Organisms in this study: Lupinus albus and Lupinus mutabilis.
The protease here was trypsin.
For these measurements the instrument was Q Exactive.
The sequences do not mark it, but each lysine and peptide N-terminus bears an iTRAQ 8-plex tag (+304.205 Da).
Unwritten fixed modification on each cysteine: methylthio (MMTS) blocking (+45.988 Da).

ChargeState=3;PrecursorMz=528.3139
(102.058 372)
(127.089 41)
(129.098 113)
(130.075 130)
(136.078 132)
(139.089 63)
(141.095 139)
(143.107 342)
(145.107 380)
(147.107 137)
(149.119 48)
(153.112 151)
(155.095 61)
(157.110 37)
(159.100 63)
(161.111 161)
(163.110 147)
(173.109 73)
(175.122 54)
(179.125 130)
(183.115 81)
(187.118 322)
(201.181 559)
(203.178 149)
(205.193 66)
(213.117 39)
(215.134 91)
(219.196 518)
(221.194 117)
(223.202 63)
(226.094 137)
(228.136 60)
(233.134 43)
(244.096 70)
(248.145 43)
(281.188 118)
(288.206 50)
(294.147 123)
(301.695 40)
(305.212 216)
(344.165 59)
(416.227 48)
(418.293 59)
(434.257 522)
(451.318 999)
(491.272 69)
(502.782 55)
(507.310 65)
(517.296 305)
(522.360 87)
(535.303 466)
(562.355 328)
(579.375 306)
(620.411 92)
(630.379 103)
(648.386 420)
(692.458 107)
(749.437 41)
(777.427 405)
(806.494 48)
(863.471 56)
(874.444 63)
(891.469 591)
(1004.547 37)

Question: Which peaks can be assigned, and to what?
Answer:
451.318	y1
579.375	y2
692.458	y3
806.494	y4
434.257	b1
535.303	b2
648.386	b3
777.427	b4
891.469	b5
1004.547	b6
562.355	y2-NH3
517.296	b2-H2O
630.379	b3-H2O
874.444	b5-NH3
507.310	a2
749.437	a4
863.471	a5
305.212	intact tag

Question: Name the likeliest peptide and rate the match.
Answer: ETLQ(+0.98)NLQK
How sure: 98%

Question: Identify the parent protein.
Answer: Glutathione synthetase (Lalb_Chr18g0045501, A0A6A4P4V6, Lupinus albus), residues 497 to 504 (shared; other genes: 1).

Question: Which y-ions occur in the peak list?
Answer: y1, y2, y3 and y4.

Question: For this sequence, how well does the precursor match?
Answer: The calculated value is m/z 528.3135, and the resulting error is +0.7 ppm.

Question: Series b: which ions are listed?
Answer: b1, b2, b3, b4, b5 and b6.